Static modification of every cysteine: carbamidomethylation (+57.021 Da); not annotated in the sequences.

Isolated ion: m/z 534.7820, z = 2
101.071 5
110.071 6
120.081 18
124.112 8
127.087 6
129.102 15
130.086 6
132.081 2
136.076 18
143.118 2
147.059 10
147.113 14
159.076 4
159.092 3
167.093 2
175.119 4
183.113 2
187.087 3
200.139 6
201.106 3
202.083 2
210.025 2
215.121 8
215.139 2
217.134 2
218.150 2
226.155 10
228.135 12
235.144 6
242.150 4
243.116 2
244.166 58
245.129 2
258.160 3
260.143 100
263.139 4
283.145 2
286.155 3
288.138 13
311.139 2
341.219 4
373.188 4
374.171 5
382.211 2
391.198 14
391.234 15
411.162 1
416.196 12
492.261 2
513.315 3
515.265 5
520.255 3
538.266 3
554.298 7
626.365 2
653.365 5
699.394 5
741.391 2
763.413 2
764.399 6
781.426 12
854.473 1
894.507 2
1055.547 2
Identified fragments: imm. Q (101.071), imm. F (120.081), y1-H2O (129.102), y1-NH3 (130.086), imm. Y (136.076), a1 (147.059), y1 (147.113), internal-QV-CO (200.139), internal-FP-CO (217.134), y2-H2O (226.155), internal-QV (228.135), internal-VY-CO (235.144), internal-IQ (242.150), y2 (244.166), internal-FP (245.129), a2 (260.143), internal-VY (263.139), internal-YF-CO (283.145), b2 (288.138), internal-YF (311.139), internal-IQV (341.219), internal-QVY (391.198), y3 (391.234), b3 (416.196), b4 (515.265), internal-QVYF (538.266), y4 (554.298), y5 (653.365), y6-NH3 (764.399), y6 (781.426), y7 (894.507)
Peptide matches:
#1 [Carbamyl]-MIQVYFPK (secure, 99%)
Modified residues: carbamylation on the N-terminus
Molecular formula: C51H77N11O12S
Monoisotopic mass: 1067.5474 Da
Precursor mass error: +1.9 ppm
Intensity explained: 79%
Bond coverage: 7 of 7
Source protein: Small ribosomal subunit protein mS22 (MRPS22, P82650)
Protein positions: 192-199
Taxon: Homo sapiens
Looks chimeric with: VWYVSNIDGTHIAK [z=3] - y2 (218.150), b2 (286.155), y6 (626.365), y7 (741.391), y8 (854.473), y10 (1055.547)

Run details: The sample derives from Homo sapiens. Experimental condition: clinical group: histologically normal; time: adult; material: heart; extract: SDS-PAGE gel protein fractionation; method: gel fractionation, LTQ Orbitrap Velos; fraction: 12. Protein cleavage by trypsin. Method used for fragmentation: HCD.